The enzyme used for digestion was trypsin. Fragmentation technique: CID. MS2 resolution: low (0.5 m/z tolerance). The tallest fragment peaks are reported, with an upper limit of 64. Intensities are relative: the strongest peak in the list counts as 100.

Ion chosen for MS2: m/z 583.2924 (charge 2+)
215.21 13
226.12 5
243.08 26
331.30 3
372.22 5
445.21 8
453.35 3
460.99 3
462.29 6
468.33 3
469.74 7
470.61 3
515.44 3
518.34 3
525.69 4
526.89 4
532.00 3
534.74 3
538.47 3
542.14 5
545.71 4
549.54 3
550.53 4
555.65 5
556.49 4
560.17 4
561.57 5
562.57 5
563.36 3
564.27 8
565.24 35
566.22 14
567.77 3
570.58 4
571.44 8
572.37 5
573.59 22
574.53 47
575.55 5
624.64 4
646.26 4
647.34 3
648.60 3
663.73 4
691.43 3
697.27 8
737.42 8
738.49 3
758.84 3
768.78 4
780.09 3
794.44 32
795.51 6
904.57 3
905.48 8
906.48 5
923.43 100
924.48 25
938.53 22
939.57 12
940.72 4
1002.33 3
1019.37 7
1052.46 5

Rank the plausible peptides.
1. LEEGYENALK 99%

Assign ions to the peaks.
215.21 → a2
243.08 → b2
331.30 → y3
372.22 → b3
445.21 → y4
564.27 → a5
574.53 → prec-H2O²⁺
737.42 → y6
738.49 → y6 isotope
794.44 → y7
795.51 → y7 isotope
905.48 → y8-H2O
923.43 → y8
924.48 → y8 isotope
1002.33 → b9-NH3
1019.37 → b9
1052.46 → y9